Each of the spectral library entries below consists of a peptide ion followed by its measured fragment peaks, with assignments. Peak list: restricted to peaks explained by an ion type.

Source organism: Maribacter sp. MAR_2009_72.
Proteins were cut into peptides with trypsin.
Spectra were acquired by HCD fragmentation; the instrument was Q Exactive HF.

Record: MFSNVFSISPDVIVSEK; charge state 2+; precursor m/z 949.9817
147.11 26 y_1
251.12 41 a_2
279.12 38 b_2
280.17 22 int. ISP-H2O
298.18 28 int. ISP
301.15 27 int. SNV
363.19 36 y_3
462.26 28 y_4
579.26 30 b_5
886.48 60 y_8
973.52 100 y_9
1173.64 67 y_11
1320.71 93 y_12
Estimated confidence: confident, 99%

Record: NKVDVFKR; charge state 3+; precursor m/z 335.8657
72.08 100 immonium V
84.08 48 immonium K-NH3
87.06 22 a_1
88.04 48 immonium D
120.08 44 immonium F
175.12 42 y_1
215.10 6 int. VD
225.65 8 y_3 2+
226.12 9 b_2-NH3
275.18 36 y_4 2+
303.21 33 y_2
330.19 18 parent-NH3 3+
332.69 13 y_5 2+
382.22 18 y_6 2+
440.22 10 b_4-NH3
446.28 17 y_7 2+
450.28 44 y_3
457.24 18 b_4
549.35 16 y_4
664.38 27 y_5
Estimated confidence: confident, 99%

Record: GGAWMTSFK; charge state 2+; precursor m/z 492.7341
84.08 15 immonium K-NH3
87.06 12 a_2
115.05 18 b_2
120.08 11 immonium F
129.10 24 y_1-H2O
130.09 10 y_1-NH3
147.11 19 y_1
159.09 100 immonium W
186.09 20 b_3
230.13 10 int. AW-CO
258.12 21 int. AW
294.18 18 y_2
344.17 13 a_4
372.17 8 b_4
381.21 18 y_3
391.68 34 y_6-NH3 2+
400.19 5 y_6 2+
482.26 47 y_4
595.29 9 y_5-H2O
613.30 86 y_5
799.38 24 y_6
Estimated confidence: confident, 99%

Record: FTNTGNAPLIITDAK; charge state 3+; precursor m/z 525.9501
120.08 52 immonium F
129.10 100 y_1-H2O
130.09 22 y_1-NH3
147.11 29 y_1
201.12 7 y_2-NH3
218.15 28 y_2
333.18 12 y_3
434.23 19 y_4
547.31 19 y_5
660.40 23 y_6
689.30 8 b_7-NH3
706.32 8 b_7
870.52 8 y_8
Estimated confidence: confident, 99%

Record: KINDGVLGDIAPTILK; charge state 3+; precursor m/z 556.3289
129.10 100 y_1-H2O
130.09 28 y_1-NH3
147.11 56 y_1
260.20 23 y_2
286.14 39 int. LGD
286.19 22 y_5 2+
294.18 25 int. PTI-H2O
312.19 19 int. PTI
571.38 99 y_5
627.35 99 b_6
642.42 89 y_6
755.51 25 y_7
870.53 20 y_8
912.48 87 b_9
927.55 48 y_9
Estimated confidence: confident, 99%

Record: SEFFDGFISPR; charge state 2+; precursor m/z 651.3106
120.08 100 immonium F
173.13 3 int. IS-CO
175.12 7 y_1
189.09 35 a_2
201.12 3 int. IS
217.08 61 b_2
255.15 8 y_2-NH3
267.15 19 int. FF-CO
272.17 10 y_2
295.14 5 int. FF
320.12 4 int. FDG
342.18 4 y_3-NH3
359.20 22 y_3
364.15 13 b_3
410.17 6 int. FFD
472.29 16 y_4
619.36 7 y_5
676.38 49 y_6
791.40 54 y_7
938.47 41 y_8
1085.54 22 y_9
Estimated confidence: confident, 99%